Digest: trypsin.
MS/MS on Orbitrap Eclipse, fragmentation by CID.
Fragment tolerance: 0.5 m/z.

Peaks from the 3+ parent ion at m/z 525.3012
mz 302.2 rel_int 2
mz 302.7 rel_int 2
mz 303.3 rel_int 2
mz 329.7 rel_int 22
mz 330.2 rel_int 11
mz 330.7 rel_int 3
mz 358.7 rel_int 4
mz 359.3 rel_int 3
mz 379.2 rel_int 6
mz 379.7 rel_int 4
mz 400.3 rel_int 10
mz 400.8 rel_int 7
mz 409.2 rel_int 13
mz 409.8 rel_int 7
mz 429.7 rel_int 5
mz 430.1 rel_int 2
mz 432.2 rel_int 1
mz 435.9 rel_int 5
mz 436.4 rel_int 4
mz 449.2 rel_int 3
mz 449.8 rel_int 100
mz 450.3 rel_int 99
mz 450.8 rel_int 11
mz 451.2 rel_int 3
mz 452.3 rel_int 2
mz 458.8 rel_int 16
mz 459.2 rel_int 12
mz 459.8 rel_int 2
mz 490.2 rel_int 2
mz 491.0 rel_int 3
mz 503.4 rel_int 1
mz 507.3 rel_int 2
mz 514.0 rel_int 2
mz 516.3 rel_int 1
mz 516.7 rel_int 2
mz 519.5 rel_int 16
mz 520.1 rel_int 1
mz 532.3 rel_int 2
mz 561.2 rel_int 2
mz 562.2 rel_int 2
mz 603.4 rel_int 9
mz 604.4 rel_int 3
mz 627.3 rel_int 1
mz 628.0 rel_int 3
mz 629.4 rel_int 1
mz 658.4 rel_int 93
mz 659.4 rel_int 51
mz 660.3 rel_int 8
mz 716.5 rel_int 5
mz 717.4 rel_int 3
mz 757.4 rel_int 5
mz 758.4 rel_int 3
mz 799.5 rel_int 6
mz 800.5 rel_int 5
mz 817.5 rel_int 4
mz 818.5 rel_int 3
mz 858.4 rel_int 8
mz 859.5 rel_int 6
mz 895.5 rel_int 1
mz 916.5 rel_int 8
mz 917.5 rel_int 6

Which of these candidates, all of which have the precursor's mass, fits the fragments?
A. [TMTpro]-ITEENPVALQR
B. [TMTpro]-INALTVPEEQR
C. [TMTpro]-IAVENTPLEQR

Selected: B, [TMTpro]-INALTVPEEQR.

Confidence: very high
Annotation:
| m/z | ion |
|---|---|
| 329.7 | y5^2 |
| 379.2 | y6^2 |
| 400.3 | b5-H2O^2 |
| 409.2 | b5^2 |
| 429.7 | y7^2 |
| 449.8 | b6-H2O^2 |
| 458.8 | b6^2 |
| 519.5 | parent-H2O^3 |
| 603.4 | b3 |
| 604.4 | b3 M+1 |
| 658.4 | y5 |
| 659.4 | y5 M+1 |
| 716.5 | b4 |
| 757.4 | y6 |
| 758.4 | y6 M+1 |
| 799.5 | b5-H2O |
| 817.5 | b5 |
| 858.4 | y7 |
| 916.5 | b6 |
| 917.5 | b6 M+1 |